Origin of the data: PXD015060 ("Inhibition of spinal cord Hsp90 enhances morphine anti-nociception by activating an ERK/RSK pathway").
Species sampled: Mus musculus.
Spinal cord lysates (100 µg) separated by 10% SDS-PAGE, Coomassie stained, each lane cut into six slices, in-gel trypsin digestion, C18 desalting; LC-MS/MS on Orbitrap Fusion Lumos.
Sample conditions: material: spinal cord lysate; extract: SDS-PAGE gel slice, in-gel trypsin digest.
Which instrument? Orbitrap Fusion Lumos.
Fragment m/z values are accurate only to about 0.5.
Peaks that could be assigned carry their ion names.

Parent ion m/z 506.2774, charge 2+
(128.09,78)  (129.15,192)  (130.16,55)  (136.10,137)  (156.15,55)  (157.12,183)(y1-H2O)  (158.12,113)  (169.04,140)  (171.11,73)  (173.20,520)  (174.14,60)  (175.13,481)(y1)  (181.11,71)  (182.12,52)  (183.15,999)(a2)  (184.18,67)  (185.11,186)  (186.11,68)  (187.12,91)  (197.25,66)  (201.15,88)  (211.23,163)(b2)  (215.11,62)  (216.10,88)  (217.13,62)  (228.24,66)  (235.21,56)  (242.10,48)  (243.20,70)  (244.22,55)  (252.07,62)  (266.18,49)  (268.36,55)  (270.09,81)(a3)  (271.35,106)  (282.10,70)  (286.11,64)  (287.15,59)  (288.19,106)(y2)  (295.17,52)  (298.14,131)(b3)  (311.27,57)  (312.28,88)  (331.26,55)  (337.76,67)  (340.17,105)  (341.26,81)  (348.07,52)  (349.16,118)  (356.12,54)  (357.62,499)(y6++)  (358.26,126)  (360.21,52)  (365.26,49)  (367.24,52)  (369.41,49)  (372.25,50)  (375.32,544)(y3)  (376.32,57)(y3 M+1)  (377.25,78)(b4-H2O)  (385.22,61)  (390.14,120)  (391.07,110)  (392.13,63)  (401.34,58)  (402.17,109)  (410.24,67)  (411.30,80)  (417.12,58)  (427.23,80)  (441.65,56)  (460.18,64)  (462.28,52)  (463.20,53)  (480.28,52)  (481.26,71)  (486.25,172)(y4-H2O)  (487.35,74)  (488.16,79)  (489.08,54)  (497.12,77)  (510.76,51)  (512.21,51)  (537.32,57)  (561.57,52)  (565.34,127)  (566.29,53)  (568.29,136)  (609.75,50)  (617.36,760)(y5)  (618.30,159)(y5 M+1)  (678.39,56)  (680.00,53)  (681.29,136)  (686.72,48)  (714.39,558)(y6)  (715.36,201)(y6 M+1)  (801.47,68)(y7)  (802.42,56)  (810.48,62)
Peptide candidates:
#1 (-17.03)-QVSPIESLR [confident, 99%]
Matched intensity: 44% | Protein: Vacuolar protein sorting-associated protein 33B (Vps33b, P59016) | Residues: 390-398 | Protein's organism: Mus musculus